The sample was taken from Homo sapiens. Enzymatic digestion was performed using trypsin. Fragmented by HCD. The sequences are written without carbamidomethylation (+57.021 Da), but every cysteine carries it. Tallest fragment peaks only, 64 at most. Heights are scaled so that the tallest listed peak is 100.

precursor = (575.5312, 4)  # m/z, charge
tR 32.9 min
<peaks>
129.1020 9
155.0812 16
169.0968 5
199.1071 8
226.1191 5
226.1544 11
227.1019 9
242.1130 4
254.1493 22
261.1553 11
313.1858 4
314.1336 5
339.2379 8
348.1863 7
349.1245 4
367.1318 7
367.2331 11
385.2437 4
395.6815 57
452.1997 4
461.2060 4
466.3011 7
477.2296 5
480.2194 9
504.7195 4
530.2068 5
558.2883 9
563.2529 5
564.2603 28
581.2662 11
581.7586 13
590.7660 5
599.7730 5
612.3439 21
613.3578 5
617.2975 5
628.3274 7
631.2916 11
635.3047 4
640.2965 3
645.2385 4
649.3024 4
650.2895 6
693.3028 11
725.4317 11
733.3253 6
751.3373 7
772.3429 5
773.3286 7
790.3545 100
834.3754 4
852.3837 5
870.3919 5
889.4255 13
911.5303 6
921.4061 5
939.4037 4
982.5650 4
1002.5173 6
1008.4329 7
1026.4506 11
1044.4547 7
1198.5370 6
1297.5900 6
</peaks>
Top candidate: NDHLTSTTSSPGVIVPESSENK
Match confidence: very high
PTMs: none | Formula: C95H155N27O39 | Bond coverage: 13 of 21 | From protein: Geminin (GMNN, O75496)
Peak assignments:
129.1020 → y1-H2O+
155.0812 → internal PG
199.1071 → internal PE-CO
227.1019 → internal PE
242.1130 → internal SPG
254.1493 → internal PGV
261.1553 → y2+
314.1336 → internal PES
349.1245 → b3-H2O+
367.1318 → b3+
367.2331 → internal PGVI
395.6815 → y7++
466.3011 → internal PGVIV
477.2296 → y4+
480.2194 → b4+
530.2068 → internal PESSE
563.2529 → b5-H2O+
564.2603 → y5+
581.2662 → b5+
590.7660 → b12-H2O++
599.7730 → b12++
628.3274 → y12++
640.2965 → b13-H2O++
649.3024 → b13++
650.2895 → b6-H2O+
693.3028 → y6+
751.3373 → b7-H2O+
772.3429 → y7-H2O+
773.3286 → y7-NH3+
790.3545 → y7+
852.3837 → b8-H2O+
870.3919 → b8+
889.4255 → y8+
1026.4506 → b10-H2O+
1044.4547 → b10+
1198.5370 → b12+
1297.5900 → b13+